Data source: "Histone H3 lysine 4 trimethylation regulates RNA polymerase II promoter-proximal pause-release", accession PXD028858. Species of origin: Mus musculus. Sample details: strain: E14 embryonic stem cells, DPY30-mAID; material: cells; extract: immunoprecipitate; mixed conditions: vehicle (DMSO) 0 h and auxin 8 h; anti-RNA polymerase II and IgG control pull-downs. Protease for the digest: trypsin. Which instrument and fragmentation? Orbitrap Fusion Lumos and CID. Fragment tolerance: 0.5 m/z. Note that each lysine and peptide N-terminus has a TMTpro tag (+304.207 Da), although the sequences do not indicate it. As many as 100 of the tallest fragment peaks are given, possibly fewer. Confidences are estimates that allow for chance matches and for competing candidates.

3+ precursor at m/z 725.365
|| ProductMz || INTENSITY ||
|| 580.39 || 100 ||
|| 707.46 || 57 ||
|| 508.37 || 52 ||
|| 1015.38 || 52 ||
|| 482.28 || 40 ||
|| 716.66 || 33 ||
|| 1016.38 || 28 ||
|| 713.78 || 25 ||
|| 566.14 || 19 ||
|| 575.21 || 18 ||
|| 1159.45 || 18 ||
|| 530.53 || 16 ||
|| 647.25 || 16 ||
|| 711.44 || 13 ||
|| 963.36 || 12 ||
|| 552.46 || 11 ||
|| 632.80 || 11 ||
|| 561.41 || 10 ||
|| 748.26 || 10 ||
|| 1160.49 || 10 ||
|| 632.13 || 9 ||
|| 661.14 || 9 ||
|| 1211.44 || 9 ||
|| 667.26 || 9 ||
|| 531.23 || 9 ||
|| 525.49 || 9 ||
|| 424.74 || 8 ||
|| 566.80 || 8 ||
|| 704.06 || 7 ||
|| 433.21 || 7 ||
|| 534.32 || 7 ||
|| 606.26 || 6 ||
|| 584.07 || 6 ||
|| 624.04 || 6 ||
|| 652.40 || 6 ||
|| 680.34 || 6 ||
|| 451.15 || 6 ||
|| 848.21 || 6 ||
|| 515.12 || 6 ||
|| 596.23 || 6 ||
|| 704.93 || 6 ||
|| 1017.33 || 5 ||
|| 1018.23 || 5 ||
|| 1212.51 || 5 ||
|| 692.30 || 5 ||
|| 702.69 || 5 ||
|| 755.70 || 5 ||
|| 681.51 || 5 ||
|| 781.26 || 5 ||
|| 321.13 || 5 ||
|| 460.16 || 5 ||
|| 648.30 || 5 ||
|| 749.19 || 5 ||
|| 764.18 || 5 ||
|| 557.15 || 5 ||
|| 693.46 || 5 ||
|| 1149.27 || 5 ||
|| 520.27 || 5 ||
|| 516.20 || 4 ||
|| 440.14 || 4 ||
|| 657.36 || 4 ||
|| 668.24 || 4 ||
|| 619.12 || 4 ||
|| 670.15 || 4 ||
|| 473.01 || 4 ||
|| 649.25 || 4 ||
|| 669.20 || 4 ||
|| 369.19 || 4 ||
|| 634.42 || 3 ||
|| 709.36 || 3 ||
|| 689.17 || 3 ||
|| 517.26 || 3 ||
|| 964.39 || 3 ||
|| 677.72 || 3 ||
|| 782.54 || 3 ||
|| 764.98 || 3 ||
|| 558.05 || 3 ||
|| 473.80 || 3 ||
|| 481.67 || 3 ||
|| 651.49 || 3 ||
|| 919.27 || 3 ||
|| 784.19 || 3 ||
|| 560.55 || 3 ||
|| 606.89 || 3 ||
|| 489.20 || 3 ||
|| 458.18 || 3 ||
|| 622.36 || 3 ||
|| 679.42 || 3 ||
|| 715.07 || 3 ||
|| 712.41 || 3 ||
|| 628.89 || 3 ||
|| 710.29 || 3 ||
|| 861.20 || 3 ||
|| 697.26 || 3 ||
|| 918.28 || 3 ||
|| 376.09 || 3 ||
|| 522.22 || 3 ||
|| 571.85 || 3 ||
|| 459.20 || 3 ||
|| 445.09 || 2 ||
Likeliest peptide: DHYQDPVPGITPSSSNR
Estimated confidence: 99%
PTMs: only the fixed ones; Molecular formula: C87[13C]7H145N25[15N]2O32; Matched intensity: 48%; Precursor neutral mass: 2173.073 Da; Residues the ladder does not order: D1-H2, Y3-Q4, G9-I10, P12-S14, S15-R17
Fragment matches: 376.09 y(3), 647.25 y(6), 748.26 y(7), 918.28 y(9), 1015.38 y(10), 508.37 y(10)(2+), 1211.44 y(12), 606.26 y(12)(2+), 557.15 b(2), 424.74 b(4)(2+), 963.36 b(5), 482.28 b(5)(2+), 530.53 b(6)(2+), 1159.45 b(7), 580.39 b(7)(2+), 713.78 b(10)(2+), 445.09 y(4)-H2O, 692.30 a(3), 648.30 y(6) M+1, 749.19 y(7) M+1, 964.39 b(5) M+1, 1016.38 y(10) M+1, 1160.49 b(7) M+1, 1212.51 y(12) M+1